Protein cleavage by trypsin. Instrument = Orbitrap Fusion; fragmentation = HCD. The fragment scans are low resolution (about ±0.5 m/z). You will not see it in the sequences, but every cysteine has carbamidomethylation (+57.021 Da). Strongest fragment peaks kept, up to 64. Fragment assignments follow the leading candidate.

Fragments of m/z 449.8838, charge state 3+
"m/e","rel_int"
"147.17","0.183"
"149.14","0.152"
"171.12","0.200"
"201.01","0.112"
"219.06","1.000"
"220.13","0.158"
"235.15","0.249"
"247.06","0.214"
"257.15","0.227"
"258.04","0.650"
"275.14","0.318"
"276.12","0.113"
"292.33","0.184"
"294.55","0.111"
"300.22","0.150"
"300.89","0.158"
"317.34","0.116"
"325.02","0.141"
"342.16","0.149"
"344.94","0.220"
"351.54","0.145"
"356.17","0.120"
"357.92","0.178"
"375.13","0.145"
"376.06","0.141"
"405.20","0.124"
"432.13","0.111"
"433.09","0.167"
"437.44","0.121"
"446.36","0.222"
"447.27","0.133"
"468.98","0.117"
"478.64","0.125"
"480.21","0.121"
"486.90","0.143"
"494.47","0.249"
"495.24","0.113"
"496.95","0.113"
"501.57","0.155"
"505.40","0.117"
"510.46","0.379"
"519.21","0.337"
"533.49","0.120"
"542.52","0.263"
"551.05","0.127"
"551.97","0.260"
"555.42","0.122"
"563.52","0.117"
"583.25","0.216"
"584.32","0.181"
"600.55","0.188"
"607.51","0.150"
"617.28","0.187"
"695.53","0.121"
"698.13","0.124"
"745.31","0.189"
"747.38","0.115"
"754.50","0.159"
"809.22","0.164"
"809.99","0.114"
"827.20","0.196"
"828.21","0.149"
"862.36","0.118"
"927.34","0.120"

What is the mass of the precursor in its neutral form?
1346.630 Da, obtained as 3 × (m/z − 1.00728).

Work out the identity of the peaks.
y1 = 147.17 | a2 = 219.06 | b2 = 247.06 | y2-H2O = 257.15 | y2-NH3 = 258.04 | y2 = 275.14 | y8(2+) = 486.90 | y5 = 617.28 | y6 = 754.50

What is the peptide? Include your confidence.
FVEAM[Oxidation]HNLDQK, confident, 99%

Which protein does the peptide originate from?
Fructose-1,6-bisphosphatase (glpX, D6GTZ3), residues 309 to 319.